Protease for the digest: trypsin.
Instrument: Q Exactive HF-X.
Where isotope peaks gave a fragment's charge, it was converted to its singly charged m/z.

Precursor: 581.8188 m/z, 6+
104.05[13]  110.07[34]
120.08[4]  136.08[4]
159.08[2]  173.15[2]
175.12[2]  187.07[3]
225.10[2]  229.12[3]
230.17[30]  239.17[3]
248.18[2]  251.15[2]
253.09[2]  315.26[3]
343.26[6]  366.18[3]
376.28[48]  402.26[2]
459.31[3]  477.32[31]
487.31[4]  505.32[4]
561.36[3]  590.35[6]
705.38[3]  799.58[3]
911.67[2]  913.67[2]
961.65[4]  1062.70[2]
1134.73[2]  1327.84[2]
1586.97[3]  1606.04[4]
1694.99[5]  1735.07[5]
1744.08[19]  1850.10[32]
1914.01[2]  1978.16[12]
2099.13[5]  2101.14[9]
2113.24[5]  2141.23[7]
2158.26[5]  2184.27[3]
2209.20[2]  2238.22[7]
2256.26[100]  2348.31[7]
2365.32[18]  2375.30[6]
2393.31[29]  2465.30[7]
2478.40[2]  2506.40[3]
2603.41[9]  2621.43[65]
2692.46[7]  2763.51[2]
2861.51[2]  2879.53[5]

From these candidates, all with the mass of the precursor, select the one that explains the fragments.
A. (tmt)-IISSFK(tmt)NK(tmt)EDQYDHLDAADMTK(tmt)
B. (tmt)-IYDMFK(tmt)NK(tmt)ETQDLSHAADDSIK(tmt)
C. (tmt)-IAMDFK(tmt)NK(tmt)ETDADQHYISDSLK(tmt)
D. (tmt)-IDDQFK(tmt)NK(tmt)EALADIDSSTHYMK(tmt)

(tmt)-IISSFK(tmt)NK(tmt)EDQYDHLDAADMTK(tmt), choice A.

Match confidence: near certain
What each peak is:
y1: 376.28
y2: 477.32
y2(2+): 239.17
b1: 343.26
b6: 1134.73
b8: 1606.04
b9: 1735.07
b10: 1850.10
b11: 1978.16
b12: 2141.23
b13: 2256.26
b14: 2393.31
b15: 2506.40
b16: 2621.43
b17: 2692.46
b18: 2763.51
y2-H2O: 459.31
y3-H2O: 590.35
y4-H2O: 705.38
b14-H2O: 2375.30
b16-H2O: 2603.41
b19-NH3: 2861.51
a1: 315.26
a12: 2113.24
a14: 2365.32
a15: 2478.40
DA-CO internal: 159.08
DA internal: 187.07
DH-CO internal: 225.10
LD internal: 229.12
HL internal: 251.15
DH internal: 253.09
DHL internal: 366.18
K(tmt)E internal: 487.31
Imm-M: 104.05
Imm-H: 110.07
Imm-F: 120.08
Imm-Y: 136.08
tag ion: 230.17